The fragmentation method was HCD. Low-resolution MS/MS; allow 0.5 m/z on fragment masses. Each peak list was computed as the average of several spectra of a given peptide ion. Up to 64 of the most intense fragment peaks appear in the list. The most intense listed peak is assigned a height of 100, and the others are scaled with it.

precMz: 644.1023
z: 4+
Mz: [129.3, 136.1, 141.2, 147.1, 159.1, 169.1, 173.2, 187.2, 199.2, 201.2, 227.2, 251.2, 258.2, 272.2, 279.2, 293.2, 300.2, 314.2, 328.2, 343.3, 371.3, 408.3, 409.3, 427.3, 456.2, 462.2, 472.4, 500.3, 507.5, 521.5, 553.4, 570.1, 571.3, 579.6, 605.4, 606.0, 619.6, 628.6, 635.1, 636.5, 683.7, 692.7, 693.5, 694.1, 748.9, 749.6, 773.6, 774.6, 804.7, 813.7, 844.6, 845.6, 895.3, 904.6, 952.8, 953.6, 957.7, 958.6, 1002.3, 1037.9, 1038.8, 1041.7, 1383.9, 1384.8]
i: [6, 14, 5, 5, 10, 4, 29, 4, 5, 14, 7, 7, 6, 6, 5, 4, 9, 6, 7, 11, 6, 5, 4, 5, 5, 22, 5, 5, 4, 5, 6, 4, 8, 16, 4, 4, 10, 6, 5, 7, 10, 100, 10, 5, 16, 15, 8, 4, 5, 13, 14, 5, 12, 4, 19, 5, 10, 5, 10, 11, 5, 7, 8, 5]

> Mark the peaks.
147.1 (y1); 343.3 (y3); 636.5 (y5); 773.6 (y6); 844.6 (y7); 957.7 (y8); 579.6 (y10²⁺); 1383.9 (y12); 692.7 (y12²⁺); 748.9 (y13²⁺); 813.7 (y14²⁺); 895.3 (y15²⁺); 952.8 (y16²⁺); 1002.3 (y17²⁺); 1037.9 (y18²⁺); 201.2 (b2); 314.2 (b3); 500.3 (b4); 571.3 (b5); 553.4 (b5-H2O); 173.2 (a2); 472.4 (a4); 462.2 (y12³⁺ or y4-H2O); 136.1 (imm. Y); 159.1 (imm. W); 774.6 (y6 iso1); 845.6 (y7 iso1); 958.6 (y8 iso1); 1384.8 (y12 iso1)

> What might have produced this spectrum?
- SILWAVDYELPETVIAHRHPVK 0.99

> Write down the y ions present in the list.
y1, y3, y5, y6, y7, y8, y10, y12, y13, y14, y15, y16, y17 and y18.

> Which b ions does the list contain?
b2, b3, b4 and b5.

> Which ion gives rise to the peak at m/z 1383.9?
What appears at m/z 1383.9 is y12, namely the last 12 residues (PETVIAHRHPVK), charge 1+.

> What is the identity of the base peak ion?
The peak at m/z 692.7 comes from y12²⁺, that is, the last 12 residues (PETVIAHRHPVK), charge 2+.